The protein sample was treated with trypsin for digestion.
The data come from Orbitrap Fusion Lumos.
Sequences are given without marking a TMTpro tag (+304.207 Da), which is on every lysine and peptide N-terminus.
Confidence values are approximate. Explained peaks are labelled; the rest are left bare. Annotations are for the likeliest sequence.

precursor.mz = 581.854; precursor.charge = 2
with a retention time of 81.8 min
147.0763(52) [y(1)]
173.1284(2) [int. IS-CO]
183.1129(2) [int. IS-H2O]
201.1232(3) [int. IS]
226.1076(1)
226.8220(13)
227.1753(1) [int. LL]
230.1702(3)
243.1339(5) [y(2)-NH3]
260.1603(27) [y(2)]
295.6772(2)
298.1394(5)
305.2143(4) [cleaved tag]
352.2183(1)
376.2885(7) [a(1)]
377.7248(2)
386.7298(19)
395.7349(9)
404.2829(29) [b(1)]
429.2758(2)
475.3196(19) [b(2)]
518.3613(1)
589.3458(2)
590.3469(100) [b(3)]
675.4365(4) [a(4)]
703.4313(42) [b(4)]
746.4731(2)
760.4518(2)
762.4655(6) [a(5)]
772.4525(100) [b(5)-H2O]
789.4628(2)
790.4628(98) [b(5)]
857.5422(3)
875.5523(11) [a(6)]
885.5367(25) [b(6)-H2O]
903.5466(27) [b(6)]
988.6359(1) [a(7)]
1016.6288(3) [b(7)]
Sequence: VADISLLQ [confident]
Matched intensity: 89%; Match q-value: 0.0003; Measured neutral mass: 1161.693 Da